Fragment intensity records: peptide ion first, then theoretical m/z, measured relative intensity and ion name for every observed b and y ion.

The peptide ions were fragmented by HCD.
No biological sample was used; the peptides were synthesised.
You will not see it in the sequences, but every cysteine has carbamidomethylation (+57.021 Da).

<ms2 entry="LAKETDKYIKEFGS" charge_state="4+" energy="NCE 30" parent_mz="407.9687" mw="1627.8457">
<mz>106.050 163.071 185.128 310.140 313.223 329.674 393.721 422.216 439.182 442.266 475.253 482.249 486.263 505.928 508.608 531.795 543.314 543.777 567.277 594.301 658.341 658.822 660.364 680.361 722.870 786.436 843.425 949.499</mz>
<RelativeIntensity>999 230 310 50 50 20 30 30 30 100 90 70 70 190 30 80 50 30 350 60 110 190 50 220 60 60 100 60</RelativeIntensity>
<ann>"y_1" "y_2" "b_2" "y_3" "b_3" "b_6²⁺" "b_7²⁺" "y_7²⁺" "y_4" "b_4" "b_8²⁺" "y_12³⁺" "y_8²⁺" "y_13³⁺" "b_13³⁺" "b_9²⁺" "b_5" "y_9²⁺" "y_5" "y_10²⁺" "b_6" "y_11²⁺" "b_11²⁺" "y_6" "y_12²⁺" "b_7" "y_7" "b_8"</ann>
</ms2>

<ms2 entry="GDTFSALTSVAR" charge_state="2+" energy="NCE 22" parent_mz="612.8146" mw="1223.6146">
<mz>173.056 175.119 246.156 274.103 345.224 421.172 432.257 476.267 508.204 526.790 533.304 579.241 646.388 692.325 717.425 793.373 804.457 880.405 951.526 1052.573</mz>
<RelativeIntensity>20 50 110 240 90 100 330 110 150 150 629 180 609 170 519 90 999 20 200 30</RelativeIntensity>
<ann>"b_2" "y_1" "y_2" "b_3" "y_3" "b_4" "y_4" "y_9²⁺" "b_5" "y_10²⁺" "y_5" "b_6" "y_6" "b_7" "y_7" "b_8" "y_8" "b_9" "y_9" "y_10"</ann>
</ms2>

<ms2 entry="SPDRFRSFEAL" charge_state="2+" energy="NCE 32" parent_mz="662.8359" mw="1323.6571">
<mz>132.102 185.092 203.139 380.198 423.714 456.220 497.249 513.280 561.770 570.793 597.289 869.452</mz>
<RelativeIntensity>160 60 180 160 80 100 100 999 539 240 180 140</RelativeIntensity>
<ann>"y_1" "b_2" "y_2" "b_6²⁺" "b_7²⁺" "b_4" "b_8²⁺" "y_8²⁺" "b_9²⁺" "y_9²⁺" "b_10²⁺" "y_7"</ann>
</ms2>

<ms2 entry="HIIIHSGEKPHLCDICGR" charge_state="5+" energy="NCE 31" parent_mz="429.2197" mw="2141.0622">
<mz>175.119 196.589 232.140 251.150 307.692 351.208 364.234 379.719 392.171 417.232 444.240 454.926 477.318 505.255 508.270 546.612 556.814 614.377 625.344 681.886</mz>
<RelativeIntensity>150 60 340 250 160 70 160 30 999 70 50 100 210 40 80 250 20 10 40 20</RelativeIntensity>
<ann>"y_1" "y_3²⁺" "y_2" "b_2" "b_5²⁺" "b_6²⁺" "b_3" "b_7²⁺" "y_3" "b_11³⁺" "b_8²⁺" "b_12³⁺" "b_4" "y_4" "b_13³⁺" "b_14³⁺" "b_10²⁺" "b_5" "b_11²⁺" "b_12²⁺"</ann>
</ms2>

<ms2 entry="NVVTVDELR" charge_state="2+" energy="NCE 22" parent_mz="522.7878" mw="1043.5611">
<mz>175.119 214.119 288.203 313.187 414.235 416.232 417.246 465.766 532.273 631.341 732.389 831.457</mz>
<RelativeIntensity>10 959 30 350 60 90 20 20 130 120 589 999</RelativeIntensity>
<ann>"y_1" "b_2" "y_2" "b_3" "b_4" "y_7²⁺" "y_3" "y_8²⁺" "y_4" "y_5" "y_6" "y_7"</ann>
</ms2>

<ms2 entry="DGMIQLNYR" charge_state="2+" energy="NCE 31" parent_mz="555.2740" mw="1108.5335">
<mz>173.056 175.119 304.096 338.182 347.188 403.730 417.180 452.225 469.250 545.239 565.309 658.323 693.368 806.452 937.492</mz>
<RelativeIntensity>40 100 519 110 20 80 70 200 10 20 490 20 999 549 20</RelativeIntensity>
<ann>"b_2" "y_1" "b_3" "y_2" "y_5²⁺" "y_6²⁺" "b_4" "y_3" "y_7²⁺" "b_5" "y_4" "b_6" "y_5" "y_6" "y_7"</ann>
</ms2>

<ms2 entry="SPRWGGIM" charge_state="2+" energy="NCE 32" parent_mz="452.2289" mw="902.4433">
<mz>150.058 263.142 321.161 341.193 527.273 584.294 641.315 719.366 754.399 816.419</mz>
<RelativeIntensity>699 40 30 70 20 50 999 50 480 20</RelativeIntensity>
<ann>"y_1" "y_2" "b_6²⁺" "b_3" "b_4" "b_5" "b_6" "y_6" "b_7" "y_7"</ann>
</ms2>

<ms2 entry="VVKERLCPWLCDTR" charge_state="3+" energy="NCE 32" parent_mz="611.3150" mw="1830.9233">
<mz>175.119 199.144 276.167 332.658 391.194 443.252 474.224 491.779 551.224 584.818 641.360 664.308 688.832 725.467 753.353 778.889 817.401 850.388 866.935 885.497 947.440 1168.630 1220.555</mz>
<RelativeIntensity>60 120 789 20 30 40 70 30 220 50 40 230 60 10 220 40 999 70 230 50 140 20 10</RelativeIntensity>
<ann>"y_1" "b_2" "y_2" "y_5²⁺" "y_3" "b_7²⁺" "y_7²⁺" "b_8²⁺" "y_4" "b_9²⁺" "b_10²⁺" "y_5" "y_10²⁺" "b_6" "y_11²⁺" "b_12²⁺" "y_12²⁺" "y_6" "y_13²⁺" "b_7" "y_7" "b_9" "y_9"</ann>
</ms2>

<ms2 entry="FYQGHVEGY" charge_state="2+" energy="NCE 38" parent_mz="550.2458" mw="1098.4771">
<mz>182.081 239.103 311.139 317.143 368.145 439.198 467.214 476.712 496.219 604.273 633.278 661.294 732.346 789.353 861.389 918.410 952.416</mz>
<RelativeIntensity>999 488 182 34 34 57 57 23 45 307 250 261 102 170 45 34 125</RelativeIntensity>
<ann>"y_1" "y_2" "b_2" "b_5²⁺" "y_3" "b_3" "y_4" "y_8²⁺" "b_4" "y_5" "b_5" "y_6" "b_6" "y_7" "b_7" "b_8" "y_8"</ann>
</ms2>